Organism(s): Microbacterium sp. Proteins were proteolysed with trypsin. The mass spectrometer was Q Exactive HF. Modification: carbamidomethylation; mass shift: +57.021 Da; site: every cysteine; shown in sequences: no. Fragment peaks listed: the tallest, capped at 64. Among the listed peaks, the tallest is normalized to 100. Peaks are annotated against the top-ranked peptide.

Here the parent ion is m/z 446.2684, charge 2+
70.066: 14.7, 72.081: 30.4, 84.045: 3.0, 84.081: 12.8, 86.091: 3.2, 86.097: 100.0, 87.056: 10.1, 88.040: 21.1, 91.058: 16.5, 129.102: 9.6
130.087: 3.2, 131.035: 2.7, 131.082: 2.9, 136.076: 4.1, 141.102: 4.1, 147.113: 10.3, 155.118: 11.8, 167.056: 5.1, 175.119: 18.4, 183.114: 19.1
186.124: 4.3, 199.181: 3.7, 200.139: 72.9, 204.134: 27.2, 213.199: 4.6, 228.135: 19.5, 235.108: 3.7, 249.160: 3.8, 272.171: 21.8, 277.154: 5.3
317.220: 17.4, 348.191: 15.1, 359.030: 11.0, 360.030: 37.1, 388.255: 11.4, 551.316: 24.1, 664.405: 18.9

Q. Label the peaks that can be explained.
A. y1 +K 147.113, y2 +G 204.134, y3 +L 317.220, y4 +A 388.255, y5 +Y 551.316, y6 +I 664.405, b2 +NL 228.135, y1-H2O 129.102, y1-NH3 130.087, y2-H2O 186.124, a1 87.056, a2 200.139, internal YA 235.108, internal IY-CO 249.160, internal IY 277.154, internal IYA 348.191, K-NH3 immonium 84.081, L/I immonium 86.097, Y immonium 136.076

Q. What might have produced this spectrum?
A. NLIYALGK
Match probability: 99%
Could also be: n/a

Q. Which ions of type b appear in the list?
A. b2.